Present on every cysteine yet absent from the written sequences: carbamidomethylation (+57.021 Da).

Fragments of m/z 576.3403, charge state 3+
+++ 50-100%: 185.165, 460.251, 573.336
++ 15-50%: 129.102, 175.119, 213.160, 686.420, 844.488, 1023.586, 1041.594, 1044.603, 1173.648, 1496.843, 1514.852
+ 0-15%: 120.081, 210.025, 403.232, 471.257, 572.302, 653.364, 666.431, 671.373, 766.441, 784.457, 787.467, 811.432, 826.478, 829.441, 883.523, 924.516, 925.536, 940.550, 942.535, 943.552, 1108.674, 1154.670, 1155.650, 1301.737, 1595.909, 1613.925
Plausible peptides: none found

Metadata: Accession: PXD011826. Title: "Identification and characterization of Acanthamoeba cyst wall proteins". Origin (species): Acanthamoeba castellanii str. Neff. Experimental condition: strain: Neff; material: purified mature cyst walls. The proteins had been digested by trypsin.